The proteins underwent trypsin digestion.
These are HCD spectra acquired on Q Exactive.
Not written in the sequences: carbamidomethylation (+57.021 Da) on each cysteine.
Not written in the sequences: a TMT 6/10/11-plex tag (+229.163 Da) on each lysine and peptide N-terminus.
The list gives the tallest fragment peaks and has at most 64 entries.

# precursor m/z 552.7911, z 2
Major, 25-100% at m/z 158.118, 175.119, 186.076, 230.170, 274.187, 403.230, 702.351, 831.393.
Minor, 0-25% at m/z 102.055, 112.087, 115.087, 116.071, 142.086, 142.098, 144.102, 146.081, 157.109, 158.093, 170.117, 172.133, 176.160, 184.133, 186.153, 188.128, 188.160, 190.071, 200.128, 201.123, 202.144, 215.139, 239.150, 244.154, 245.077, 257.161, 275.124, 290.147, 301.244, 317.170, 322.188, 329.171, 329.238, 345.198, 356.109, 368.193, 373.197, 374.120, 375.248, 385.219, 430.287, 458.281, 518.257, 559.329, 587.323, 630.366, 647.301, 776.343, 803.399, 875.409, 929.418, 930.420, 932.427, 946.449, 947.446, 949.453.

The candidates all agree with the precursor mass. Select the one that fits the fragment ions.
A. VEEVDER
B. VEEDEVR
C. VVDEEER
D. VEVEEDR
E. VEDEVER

VEEDEVR (B). Series b and y, matched ions: 7 for A, 11 for B, 3 for C, 6 for D and 7 for E.

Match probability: 99%
Ions assigned: 102.055 imm(E) | 112.087 imm(R-NH3) | 157.109 y1-H2O | 158.093 y1-NH3 | 175.119 y1 | 230.170 whole tag | 245.077 int ED | 257.161 y2-NH3 | 274.187 y2 | 301.244 a1 | 329.238 b1 | 356.109 int EED-H2O | 374.120 int EED | 385.219 y3-H2O | 403.230 y3 | 430.287 a2 | 458.281 b2 | 518.257 y4 | 559.329 a3 | 587.323 b3 | 647.301 y5 | 702.351 b4 | 776.343 y6 | 803.399 a5 | 831.393 b5